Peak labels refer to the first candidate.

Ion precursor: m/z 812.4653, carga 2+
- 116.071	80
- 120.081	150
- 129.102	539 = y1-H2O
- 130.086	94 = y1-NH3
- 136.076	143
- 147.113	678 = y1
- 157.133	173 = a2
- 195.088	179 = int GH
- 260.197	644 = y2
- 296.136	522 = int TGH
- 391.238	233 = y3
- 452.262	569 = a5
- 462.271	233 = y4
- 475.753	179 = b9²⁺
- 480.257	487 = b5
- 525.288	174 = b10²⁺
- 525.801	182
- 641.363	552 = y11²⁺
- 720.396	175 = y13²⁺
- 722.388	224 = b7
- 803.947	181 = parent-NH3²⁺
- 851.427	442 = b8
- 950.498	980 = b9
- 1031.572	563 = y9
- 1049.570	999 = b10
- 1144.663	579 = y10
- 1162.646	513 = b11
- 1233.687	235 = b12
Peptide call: ALTGHLEEVVLAMLK
P(correct): 99%
Competing matches: none
Mass error: +5.8 ppm
Bond coverage: 12 of 14
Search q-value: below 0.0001
Protein: Annexin A1 (Anxa1, P10107)
Residues: 99-113
Taxon: Mus musculus
Observed mass: 1622.916 Da
Order taken from the database: A1-L2, T3-G4

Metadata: Taxon: Mus musculus. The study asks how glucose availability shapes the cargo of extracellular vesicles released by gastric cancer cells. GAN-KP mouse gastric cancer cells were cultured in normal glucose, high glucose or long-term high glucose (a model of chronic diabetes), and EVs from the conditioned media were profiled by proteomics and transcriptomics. Experimental condition: strain: GAN-KP gastric cancer cells; material: extracellular vesicles from conditioned medium. Proteins were cut into peptides with trypsin. Measured on Q Exactive.